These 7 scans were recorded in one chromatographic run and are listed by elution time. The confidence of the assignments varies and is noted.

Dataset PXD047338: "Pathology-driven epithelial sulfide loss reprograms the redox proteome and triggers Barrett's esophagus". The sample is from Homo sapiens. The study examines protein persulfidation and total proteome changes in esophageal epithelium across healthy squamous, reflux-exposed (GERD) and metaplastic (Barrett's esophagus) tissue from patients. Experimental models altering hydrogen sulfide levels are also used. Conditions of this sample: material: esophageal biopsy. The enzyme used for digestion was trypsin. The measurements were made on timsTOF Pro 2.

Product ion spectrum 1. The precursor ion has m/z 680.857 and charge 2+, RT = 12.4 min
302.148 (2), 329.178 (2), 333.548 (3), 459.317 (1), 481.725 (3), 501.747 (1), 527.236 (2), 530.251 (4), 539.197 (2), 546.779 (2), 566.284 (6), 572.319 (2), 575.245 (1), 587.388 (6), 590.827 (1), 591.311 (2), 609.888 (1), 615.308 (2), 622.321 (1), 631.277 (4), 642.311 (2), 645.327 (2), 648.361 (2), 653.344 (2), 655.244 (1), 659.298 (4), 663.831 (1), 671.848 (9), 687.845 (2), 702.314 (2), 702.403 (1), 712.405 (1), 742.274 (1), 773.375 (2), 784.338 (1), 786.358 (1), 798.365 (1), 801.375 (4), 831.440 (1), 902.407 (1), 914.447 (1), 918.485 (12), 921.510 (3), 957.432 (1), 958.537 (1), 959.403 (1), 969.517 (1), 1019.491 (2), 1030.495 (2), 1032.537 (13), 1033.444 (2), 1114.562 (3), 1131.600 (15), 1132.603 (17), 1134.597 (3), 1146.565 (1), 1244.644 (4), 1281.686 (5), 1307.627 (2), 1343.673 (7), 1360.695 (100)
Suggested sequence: TQVNSEDKGALAK (prob. 99%)
Elemental formula: C56H97N17O22 | Explained intensity: 66% | Source protein: Large ribosomal subunit protein eL8 (RPL7A, P62424) | Order taken from the database: T1-Q2, G9-A10, L11-K13
Assignments: 329.178 = b3, 530.251 = b5, 587.388 = y6, 659.298 = b6, 671.848 = parent-H2O(2+), 702.403 = y7, 902.407 = b8, 918.485 = y9, 1030.495 = b10, 1032.537 = y10, 1114.562 = y11-NH3, 1131.600 = y11, 1132.603 = y11+i, 1360.695 = parent

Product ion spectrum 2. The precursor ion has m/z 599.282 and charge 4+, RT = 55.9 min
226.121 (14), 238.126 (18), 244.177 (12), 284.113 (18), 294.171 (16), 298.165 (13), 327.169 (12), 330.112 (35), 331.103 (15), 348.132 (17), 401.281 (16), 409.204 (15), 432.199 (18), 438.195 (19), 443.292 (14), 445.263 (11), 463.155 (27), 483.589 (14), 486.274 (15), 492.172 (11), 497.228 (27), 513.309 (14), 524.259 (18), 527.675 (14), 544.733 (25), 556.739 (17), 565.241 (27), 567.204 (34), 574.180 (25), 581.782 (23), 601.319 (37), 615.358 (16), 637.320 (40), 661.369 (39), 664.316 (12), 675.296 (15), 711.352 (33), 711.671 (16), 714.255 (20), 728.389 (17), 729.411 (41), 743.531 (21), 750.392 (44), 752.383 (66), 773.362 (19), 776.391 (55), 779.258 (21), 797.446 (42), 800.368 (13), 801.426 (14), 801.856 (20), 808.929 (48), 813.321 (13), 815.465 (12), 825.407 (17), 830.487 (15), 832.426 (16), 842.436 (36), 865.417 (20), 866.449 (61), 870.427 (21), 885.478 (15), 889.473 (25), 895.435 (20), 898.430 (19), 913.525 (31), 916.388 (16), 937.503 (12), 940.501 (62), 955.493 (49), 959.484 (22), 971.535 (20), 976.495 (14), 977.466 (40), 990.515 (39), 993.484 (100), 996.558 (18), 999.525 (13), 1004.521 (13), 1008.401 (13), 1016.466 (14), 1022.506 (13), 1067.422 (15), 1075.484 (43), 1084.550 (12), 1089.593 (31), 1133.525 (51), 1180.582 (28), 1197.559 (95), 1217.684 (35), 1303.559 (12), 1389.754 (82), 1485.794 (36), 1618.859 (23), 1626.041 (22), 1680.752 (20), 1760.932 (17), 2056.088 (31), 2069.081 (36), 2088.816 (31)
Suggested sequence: EAM[+15.9949]EDGEIDGNKVTLDW[+31.9898]AKPK (prob. 90%)
Elemental formula: C101H160N26O39S | Explained intensity: 23% | Source protein: Nucleolin (NCL, P19338) | Order taken from the database: E1-E4, D5-E7, D9-N11, A18-K21
Assignments: 330.112 = b3-H2O, 443.292 = y4, 574.180 = b5-H2O, 661.369 = y5, 714.255 = b7-CH4SO, 752.383 = y13(2+), 776.391 = y6, 808.929 = y14(2+), 889.473 = y7, 959.484 = y17(2+), 990.515 = y8, 1089.593 = y9, 1197.559 = parent(2+), 1217.684 = y10, 1485.794 = y13-H2O

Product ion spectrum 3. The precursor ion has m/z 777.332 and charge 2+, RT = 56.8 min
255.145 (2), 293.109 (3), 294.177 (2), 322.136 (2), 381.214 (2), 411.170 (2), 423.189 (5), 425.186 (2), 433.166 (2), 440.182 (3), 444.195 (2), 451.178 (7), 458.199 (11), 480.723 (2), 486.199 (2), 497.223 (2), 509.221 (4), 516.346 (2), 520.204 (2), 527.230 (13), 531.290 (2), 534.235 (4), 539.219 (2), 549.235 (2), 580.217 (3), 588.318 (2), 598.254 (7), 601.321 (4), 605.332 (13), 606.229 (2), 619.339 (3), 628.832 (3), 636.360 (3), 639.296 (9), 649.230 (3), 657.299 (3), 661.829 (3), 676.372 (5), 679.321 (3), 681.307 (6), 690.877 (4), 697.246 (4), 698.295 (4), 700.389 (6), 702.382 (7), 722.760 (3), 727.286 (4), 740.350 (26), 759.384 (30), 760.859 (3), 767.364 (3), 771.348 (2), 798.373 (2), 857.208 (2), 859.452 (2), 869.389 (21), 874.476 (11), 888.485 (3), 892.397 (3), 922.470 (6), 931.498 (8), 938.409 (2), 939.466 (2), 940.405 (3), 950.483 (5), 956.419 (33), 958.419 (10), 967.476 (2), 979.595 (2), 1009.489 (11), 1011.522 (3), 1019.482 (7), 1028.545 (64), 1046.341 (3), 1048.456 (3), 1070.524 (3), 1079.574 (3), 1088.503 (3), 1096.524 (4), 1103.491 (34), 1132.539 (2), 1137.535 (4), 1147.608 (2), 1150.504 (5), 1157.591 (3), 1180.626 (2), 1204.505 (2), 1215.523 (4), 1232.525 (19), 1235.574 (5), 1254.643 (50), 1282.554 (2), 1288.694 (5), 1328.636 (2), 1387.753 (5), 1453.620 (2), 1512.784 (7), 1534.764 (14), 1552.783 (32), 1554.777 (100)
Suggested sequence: SAYEFSETESM[+31.9898]LK (prob. 85%)
Elemental formula: C66H100N14O27S | Explained intensity: 22% | Source protein: Leukotriene A-4 hydrolase (LTA4H, P09960) | Order taken from the database: S1-A2, E9-K13
Assignments: 322.136 = b3, 433.166 = b4-H2O, 440.182 = YEF internal, 451.178 = b4, 598.254 = b5, 639.296 = y5, 698.295 = y11(2+), 740.350 = y6, 869.389 = y7, 938.409 = y8-H2O, 956.419 = y8, 1103.491 = y9, 1215.523 = y10-NH3, 1232.525 = y10

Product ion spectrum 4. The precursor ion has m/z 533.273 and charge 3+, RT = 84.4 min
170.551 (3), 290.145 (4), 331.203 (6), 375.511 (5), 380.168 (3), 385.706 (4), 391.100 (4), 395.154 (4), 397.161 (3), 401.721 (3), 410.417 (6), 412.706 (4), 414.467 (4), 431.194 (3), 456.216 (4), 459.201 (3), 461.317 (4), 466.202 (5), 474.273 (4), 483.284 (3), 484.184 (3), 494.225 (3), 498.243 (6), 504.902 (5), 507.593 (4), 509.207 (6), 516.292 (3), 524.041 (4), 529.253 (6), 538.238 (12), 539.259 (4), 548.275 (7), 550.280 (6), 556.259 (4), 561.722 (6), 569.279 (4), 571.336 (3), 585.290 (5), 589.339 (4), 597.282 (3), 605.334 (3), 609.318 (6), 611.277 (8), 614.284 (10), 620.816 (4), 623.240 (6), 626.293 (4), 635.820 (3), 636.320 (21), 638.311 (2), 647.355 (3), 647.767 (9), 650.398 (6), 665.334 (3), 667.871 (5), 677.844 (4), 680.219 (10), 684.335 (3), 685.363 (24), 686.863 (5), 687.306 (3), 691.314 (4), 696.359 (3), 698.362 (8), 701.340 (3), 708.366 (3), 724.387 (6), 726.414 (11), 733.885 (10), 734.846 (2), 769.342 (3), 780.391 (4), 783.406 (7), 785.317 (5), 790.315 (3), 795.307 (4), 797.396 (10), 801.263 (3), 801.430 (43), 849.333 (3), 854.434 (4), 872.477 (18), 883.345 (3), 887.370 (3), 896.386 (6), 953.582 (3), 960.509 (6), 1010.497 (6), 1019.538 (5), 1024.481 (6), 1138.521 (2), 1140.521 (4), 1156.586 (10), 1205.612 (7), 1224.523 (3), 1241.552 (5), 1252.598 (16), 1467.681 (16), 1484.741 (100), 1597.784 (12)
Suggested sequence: LDVNHFAPDELTVK (prob. 99%)
Elemental formula: C72H112N18O23 | Explained intensity: 35% | Source protein: Heat shock protein beta-1 (HSPB1, P04792) | Order taken from the database: P8-E10, T12-K14
Assignments: 290.145 = b5(2+), 431.194 = FAPD internal, 466.202 = DVNH internal, 498.243 = VNHF internal, 556.259 = PDELT internal, 571.336 = y5-H2O, 626.293 = b11(2+), 635.820 = y11(2+), 685.363 = y12(2+), 797.396 = b7, 801.430 = y7, 872.477 = y8, 1019.538 = y9, 1138.521 = b10, 1156.586 = y10, 1484.741 = y13

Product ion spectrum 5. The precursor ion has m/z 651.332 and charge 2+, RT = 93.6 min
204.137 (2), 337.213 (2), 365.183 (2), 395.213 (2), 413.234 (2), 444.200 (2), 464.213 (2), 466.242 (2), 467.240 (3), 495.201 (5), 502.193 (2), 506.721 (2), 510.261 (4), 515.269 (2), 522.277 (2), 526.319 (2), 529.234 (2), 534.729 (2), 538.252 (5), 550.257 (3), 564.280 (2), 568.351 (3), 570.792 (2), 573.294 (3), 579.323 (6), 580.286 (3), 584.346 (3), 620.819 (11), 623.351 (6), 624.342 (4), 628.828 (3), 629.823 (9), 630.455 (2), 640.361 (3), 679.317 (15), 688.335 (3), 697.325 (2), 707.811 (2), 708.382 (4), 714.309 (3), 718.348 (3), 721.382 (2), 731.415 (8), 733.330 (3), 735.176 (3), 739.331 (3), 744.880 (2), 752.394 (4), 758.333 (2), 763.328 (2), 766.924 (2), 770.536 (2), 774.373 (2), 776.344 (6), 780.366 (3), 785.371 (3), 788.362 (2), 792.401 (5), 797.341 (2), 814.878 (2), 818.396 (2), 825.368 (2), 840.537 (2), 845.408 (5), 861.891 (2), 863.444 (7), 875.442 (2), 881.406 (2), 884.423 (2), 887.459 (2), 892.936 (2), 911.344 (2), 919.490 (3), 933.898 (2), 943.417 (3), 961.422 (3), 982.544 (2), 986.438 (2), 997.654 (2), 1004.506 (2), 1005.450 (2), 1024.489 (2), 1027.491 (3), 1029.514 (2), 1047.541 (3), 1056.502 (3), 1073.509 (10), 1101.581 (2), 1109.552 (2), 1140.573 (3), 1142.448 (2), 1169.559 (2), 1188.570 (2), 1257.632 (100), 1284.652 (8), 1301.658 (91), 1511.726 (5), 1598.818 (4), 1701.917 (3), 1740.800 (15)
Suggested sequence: LALDIEIATYR with an aluminium ion in place of three protons (+23.958 Da) (unlocalised) (prob. 20%) or LALDLEIATYR and an aluminium ion in place of three protons (+23.958 Da), position not fixed by the fragments (prob. 20%)
The I/L forms fit the peaks equally well.
Assignments, assuming the first: 413.234 = b4, 510.261 = y4, 526.319 = b5, 623.351 = y5, 679.317 = b6, 758.333 = y6-H2O, 776.344 = y6, 792.401 = b7, 863.444 = b8, 986.438 = y8-H2O, 1188.570 = y10, 1301.658 = parent

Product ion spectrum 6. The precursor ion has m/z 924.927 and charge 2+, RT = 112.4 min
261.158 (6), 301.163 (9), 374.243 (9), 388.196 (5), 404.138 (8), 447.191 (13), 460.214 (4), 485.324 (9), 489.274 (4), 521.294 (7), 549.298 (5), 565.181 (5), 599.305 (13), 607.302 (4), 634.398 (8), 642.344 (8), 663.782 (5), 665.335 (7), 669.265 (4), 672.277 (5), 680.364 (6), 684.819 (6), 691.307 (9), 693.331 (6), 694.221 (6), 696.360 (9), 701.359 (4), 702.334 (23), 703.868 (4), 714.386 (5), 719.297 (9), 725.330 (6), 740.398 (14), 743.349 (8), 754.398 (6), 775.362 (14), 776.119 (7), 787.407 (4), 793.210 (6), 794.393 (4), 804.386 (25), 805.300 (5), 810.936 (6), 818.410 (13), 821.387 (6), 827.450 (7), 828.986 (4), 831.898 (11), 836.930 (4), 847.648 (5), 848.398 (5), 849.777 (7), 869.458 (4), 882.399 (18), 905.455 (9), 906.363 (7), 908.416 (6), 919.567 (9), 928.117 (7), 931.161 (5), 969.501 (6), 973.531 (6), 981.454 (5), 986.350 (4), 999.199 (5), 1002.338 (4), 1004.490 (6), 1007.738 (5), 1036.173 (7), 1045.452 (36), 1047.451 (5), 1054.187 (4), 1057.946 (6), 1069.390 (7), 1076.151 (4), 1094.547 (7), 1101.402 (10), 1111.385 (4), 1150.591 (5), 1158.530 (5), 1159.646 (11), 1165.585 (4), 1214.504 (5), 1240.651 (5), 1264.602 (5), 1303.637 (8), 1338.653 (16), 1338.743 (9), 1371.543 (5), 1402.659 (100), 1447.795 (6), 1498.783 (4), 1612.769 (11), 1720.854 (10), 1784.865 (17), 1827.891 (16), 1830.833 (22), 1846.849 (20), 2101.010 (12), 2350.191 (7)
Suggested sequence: ADLM[+15.9949]PFLYWNM[+31.9898]MLR (prob. 15%) or ADLM[+15.9949]PFLYW[+31.9898]NMMLR (prob. 15%) or ADLM[+15.9949]PFLYWNMM[+31.9898]LR (prob. 10%)
Too few site-determining ions to place the modification firmly.
Assignments, assuming the first: 447.191 = b4, 691.307 = b6, 693.331 = y10-NH3(2+), 740.398 = b7-CH4SO, 743.349 = y11-CH4SO(2+), 775.362 = y11(2+), 804.386 = b7, 831.898 = y12(2+), 882.399 = y6, 1045.452 = y7, 1158.530 = y8, 1402.659 = y10

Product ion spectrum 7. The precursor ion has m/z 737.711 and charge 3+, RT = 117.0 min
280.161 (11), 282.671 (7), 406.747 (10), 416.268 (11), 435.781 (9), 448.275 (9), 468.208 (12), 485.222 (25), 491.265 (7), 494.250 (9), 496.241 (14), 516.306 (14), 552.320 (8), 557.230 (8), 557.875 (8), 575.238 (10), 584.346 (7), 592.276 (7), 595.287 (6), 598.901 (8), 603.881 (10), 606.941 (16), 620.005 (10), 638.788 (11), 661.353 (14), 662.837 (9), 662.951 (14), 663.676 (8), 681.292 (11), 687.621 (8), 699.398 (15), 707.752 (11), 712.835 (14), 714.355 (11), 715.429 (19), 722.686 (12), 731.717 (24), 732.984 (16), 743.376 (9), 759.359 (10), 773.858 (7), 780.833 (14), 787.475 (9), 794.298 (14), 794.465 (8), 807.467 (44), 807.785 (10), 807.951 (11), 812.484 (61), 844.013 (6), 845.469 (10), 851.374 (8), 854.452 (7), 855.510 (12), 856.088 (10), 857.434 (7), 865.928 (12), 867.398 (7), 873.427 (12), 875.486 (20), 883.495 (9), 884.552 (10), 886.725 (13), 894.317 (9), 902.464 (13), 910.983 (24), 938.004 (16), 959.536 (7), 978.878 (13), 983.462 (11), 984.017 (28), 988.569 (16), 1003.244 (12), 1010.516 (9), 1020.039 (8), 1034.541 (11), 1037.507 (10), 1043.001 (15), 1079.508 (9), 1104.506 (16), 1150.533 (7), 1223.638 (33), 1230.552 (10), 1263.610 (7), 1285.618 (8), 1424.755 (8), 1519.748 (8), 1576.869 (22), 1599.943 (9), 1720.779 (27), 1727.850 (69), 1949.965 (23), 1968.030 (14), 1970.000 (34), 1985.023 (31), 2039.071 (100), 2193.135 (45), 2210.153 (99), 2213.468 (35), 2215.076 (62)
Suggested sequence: ATAFN[+0.9840]EQVDKFFPLIEVNK (prob. 25%) or ATAFNEQ[+0.9840]VDKFFPLIEVNK (prob. 5%)
Too few site-determining ions to place the modification firmly.
Assignments, assuming the first: 406.747 = y7(2+), 584.346 = y5-H2O, 715.429 = y6, 731.717 = parent-H2O(3+), 794.465 = y7-H2O, 812.484 = y7, 902.464 = y15-NH3(2+), 910.983 = y15(2+), 1020.039 = y17(2+), 1576.869 = y13, 1949.965 = y16-H2O, 1968.030 = y16, 2039.071 = y17